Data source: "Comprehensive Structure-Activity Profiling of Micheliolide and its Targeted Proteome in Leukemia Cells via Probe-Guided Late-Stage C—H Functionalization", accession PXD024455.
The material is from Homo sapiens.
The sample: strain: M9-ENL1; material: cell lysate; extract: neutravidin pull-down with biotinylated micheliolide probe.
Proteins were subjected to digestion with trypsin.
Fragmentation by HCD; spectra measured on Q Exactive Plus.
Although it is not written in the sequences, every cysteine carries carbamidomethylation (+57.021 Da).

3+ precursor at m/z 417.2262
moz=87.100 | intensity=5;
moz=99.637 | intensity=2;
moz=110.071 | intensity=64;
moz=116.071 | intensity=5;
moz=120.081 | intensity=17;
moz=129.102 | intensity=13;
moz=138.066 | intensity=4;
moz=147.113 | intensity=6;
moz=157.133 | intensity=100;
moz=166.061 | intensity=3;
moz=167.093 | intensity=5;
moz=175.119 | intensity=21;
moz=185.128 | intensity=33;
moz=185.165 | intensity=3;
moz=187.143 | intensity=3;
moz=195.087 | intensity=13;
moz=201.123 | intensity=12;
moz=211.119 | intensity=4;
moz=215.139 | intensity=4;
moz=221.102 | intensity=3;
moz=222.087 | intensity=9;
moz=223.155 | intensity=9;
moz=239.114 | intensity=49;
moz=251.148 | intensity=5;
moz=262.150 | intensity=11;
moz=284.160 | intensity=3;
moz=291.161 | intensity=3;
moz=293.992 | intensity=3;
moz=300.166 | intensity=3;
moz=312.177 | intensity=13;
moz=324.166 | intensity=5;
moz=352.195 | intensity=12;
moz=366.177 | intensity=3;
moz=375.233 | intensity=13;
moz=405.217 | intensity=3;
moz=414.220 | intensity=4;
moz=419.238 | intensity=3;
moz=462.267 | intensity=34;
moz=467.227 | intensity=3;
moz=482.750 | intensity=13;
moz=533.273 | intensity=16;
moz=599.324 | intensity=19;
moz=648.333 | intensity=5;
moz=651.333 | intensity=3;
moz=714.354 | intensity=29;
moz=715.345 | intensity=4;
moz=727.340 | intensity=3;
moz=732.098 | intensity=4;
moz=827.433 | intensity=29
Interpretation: ALTHIDHSLSR
Confidence: 99%
Runners-up: nothing close
Modified residues: none | Elemental formula: C53H88N18O17 | Mass error: -0.6 ppm | Backbone bonds with an ion: 9 of 10 | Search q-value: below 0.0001 | Protein match: Methionine--tRNA ligase, cytoplasmic (MARS1, P56192) | Residues: 120-130 | Precursor neutral mass: 1248.657 Da
Assigned peaks:
a2	157.133
imm. H	110.071
TH internal	239.114
y4	462.267
b2	185.128
y6	714.354
y7	827.433
y1	175.119
y5	599.324
y9 2+	533.273
y8 2+	482.750
y3	375.233
SL internal	201.123
LTH internal	352.195
y2	262.150
HI-CO internal	223.155
HI internal	251.148
LT internal	215.139
TH-CO internal	211.119
y7 2+	414.220
HID internal	366.177
y5-H2O 2+	291.161
y5 2+	300.166
TH-H2O internal	221.102
LT-CO internal	187.143